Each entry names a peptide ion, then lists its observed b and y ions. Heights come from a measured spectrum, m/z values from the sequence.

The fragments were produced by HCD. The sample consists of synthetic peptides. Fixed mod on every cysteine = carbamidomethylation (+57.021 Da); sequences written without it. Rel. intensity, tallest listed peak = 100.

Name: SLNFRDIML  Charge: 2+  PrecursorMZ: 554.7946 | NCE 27
MZ 132.102 INT 31 [y1]
MZ 201.123 INT 23 [b2]
MZ 263.142 INT 32 [y2]
MZ 315.166 INT 4 [b3]
MZ 367.185 INT 4 [b6++]
MZ 423.727 INT 6 [b7++]
MZ 454.737 INT 2 [y7++]
MZ 462.235 INT 1 [b4]
MZ 489.247 INT 4 [b8++]
MZ 511.279 INT 1 [y8++]
MZ 618.336 INT 6 [b5]
MZ 647.354 INT 8 [y5]
MZ 733.363 INT 18 [b6]
MZ 794.423 INT 18 [y6]
MZ 846.447 INT 100 [b7]
MZ 908.466 INT 90 [y7]
MZ 977.487 INT 64 [b8]

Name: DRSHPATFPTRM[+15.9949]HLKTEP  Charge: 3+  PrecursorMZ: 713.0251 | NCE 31
MZ 116.071 INT 100 [y1]
MZ 245.113 INT 13 [y2]
MZ 332.662 INT 32 [b6++]
MZ 383.186 INT 20 [b7++]
MZ 456.720 INT 21 [b8++]
MZ 474.256 INT 23 [y4]
MZ 496.226 INT 43 [b4]
MZ 633.821 INT 28 [b11++]
MZ 775.868 INT 86 [b13++]
MZ 832.410 INT 82 [b14++]
MZ 896.457 INT 88 [b15++]
MZ 912.432 INT 53 [b8]
MZ 1011.502 INT 72 [b17++]
MZ 1011.521 INT 72 [y17++]

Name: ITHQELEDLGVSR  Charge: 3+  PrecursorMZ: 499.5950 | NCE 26
MZ 175.119 INT 6 [y1]
MZ 215.139 INT 2 [b2]
MZ 262.151 INT 12 [y2]
MZ 266.166 INT 6 [y5++]
MZ 305.153 INT 3 [b5++]
MZ 323.680 INT 1 [y6++]
MZ 352.198 INT 2 [b3]
MZ 361.219 INT 12 [y3]
MZ 361.695 INT 4 [b6++]
MZ 388.201 INT 1 [y7++]
MZ 418.241 INT 100 [y4]
MZ 426.217 INT 8 [b7++]
MZ 480.257 INT 3 [b4]
MZ 483.730 INT 21 [b8++]
MZ 531.325 INT 18 [y5]
MZ 540.272 INT 2 [b9++]
MZ 568.783 INT 1 [b10++]
MZ 609.299 INT 21 [b5]
MZ 641.823 INT 1 [y11++]
MZ 646.352 INT 27 [y6]
MZ 692.347 INT 3 [y12++]
MZ 722.383 INT 13 [b6]
MZ 775.394 INT 11 [y7]
MZ 851.426 INT 7 [b7]
MZ 888.479 INT 1 [y8]
MZ 966.453 INT 34 [b8]
MZ 1079.537 INT 1 [b9]
MZ 1136.558 INT 2 [b10]

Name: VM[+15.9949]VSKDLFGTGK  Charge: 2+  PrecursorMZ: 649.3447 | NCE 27
MZ 147.113 INT 49 [y1]
MZ 204.134 INT 31 [y2]
MZ 247.111 INT 90 [b2]
MZ 305.182 INT 11 [y3]
MZ 346.180 INT 30 [b3]
MZ 362.203 INT 30 [y4]
MZ 433.212 INT 9 [b4]
MZ 476.759 INT 8 [y9++]
MZ 509.272 INT 18 [y5]
MZ 526.293 INT 33 [y10++]
MZ 547.781 INT 4 [b10++]
MZ 561.307 INT 3 [b5]
MZ 599.810 INT 83 [y11++]
MZ 622.356 INT 22 [y6]
MZ 676.333 INT 15 [b6]
MZ 737.383 INT 29 [y7]
MZ 789.417 INT 7 [b7]
MZ 865.478 INT 24 [y8]
MZ 936.486 INT 7 [b8]
MZ 952.510 INT 76 [y9]
MZ 993.507 INT 7 [b9]
MZ 1051.578 INT 100 [y10]
MZ 1094.555 INT 8 [b10]
MZ 1151.577 INT 14 [b11]
MZ 1198.614 INT 2 [y11]

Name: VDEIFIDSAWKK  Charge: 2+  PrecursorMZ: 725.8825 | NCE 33
MZ 147.113 INT 16 [y1]
MZ 215.103 INT 63 [b2]
MZ 275.208 INT 19 [y2]
MZ 344.145 INT 100 [b3]
MZ 457.229 INT 17 [b4]
MZ 461.287 INT 13 [y3]
MZ 497.771 INT 5 [y8++]
MZ 532.324 INT 7 [y4]
MZ 554.313 INT 5 [y9++]
MZ 604.298 INT 5 [b5]
MZ 618.835 INT 3 [y10++]
MZ 619.356 INT 24 [y5]
MZ 676.348 INT 12 [y11++]
MZ 717.382 INT 6 [b6]
MZ 734.383 INT 40 [y6]
MZ 847.467 INT 51 [y7]
MZ 994.536 INT 81 [y8]
MZ 1107.620 INT 16 [y9]
MZ 1236.662 INT 11 [y10]
MZ 1351.689 INT 9 [y11]

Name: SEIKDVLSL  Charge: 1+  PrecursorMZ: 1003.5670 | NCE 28
MZ 217.082 INT 14 [b2]
MZ 330.166 INT 14 [b3]
MZ 458.261 INT 8 [b4]
MZ 573.288 INT 67 [b5]
MZ 672.356 INT 100 [b6]
MZ 674.408 INT 20 [y6]
MZ 785.440 INT 78 [b7]
MZ 787.492 INT 14 [y7]
MZ 872.472 INT 38 [b8]

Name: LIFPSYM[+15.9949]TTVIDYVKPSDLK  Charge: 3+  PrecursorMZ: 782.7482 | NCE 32
MZ 147.113 INT 28 [y1]
MZ 227.175 INT 100 [b2]
MZ 260.197 INT 60 [y2]
MZ 374.244 INT 10 [b3]
MZ 559.309 INT 61 [y5]
MZ 687.404 INT 25 [y6]
MZ 739.909 INT 11 [y13++]
MZ 786.472 INT 9 [y7]
MZ 894.958 INT 11 [y15++]
MZ 938.474 INT 13 [y16++]
MZ 949.535 INT 15 [y8]
MZ 987.000 INT 41 [y17++]
MZ 1060.535 INT 15 [y18++]
MZ 1064.562 INT 27 [y9]
MZ 1177.646 INT 38 [y10]
MZ 1276.715 INT 11 [y11]
MZ 1478.810 INT 10 [y13]